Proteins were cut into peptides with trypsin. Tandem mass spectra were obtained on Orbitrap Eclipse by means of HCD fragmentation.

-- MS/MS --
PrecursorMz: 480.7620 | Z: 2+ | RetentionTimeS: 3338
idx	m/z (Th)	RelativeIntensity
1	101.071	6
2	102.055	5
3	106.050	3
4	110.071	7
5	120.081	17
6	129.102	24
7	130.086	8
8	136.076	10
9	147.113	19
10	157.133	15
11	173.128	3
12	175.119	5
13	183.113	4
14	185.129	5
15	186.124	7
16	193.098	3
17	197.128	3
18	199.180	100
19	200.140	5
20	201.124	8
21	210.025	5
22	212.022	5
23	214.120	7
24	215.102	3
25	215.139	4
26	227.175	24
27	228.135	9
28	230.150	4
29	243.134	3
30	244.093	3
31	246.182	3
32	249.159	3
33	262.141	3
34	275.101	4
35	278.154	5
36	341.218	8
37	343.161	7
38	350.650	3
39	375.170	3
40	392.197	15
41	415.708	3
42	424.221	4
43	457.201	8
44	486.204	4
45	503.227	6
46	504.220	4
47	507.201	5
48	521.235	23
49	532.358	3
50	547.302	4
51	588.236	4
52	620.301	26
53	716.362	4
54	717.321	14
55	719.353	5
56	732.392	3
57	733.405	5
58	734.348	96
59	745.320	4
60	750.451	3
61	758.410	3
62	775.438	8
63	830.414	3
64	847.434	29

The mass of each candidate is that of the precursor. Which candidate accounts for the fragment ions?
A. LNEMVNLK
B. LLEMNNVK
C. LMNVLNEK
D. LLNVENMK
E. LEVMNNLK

Answer: D

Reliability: 99%
Peak labels: 199.180 (a(2)), 734.348 (y(6)), 847.434 (y(7)), 620.301 (y(5)), 227.175 (b(2)), 129.102 (y(1)-H2O), 521.235 (y(4)), 147.113 (y(1)), 392.197 (y(3)), 717.321 (y(6)-NH3), 228.135 (internal LN), 457.201 (internal NVEN), 130.086 (y(1)-NH3), 341.218 (b(3)), 214.120 (internal NV), 186.124 (internal NV-CO), 343.161 (internal NVE), 503.227 (y(4)-H2O), 200.140 (internal LN-CO), 278.154 (y(2)), 102.055 (Imm-E), 424.221 (y(7)++), 375.170 (y(3)-NH3), 830.414 (y(7)-NH3), 244.093 (internal EN), 415.708 (y(7)-NH3++)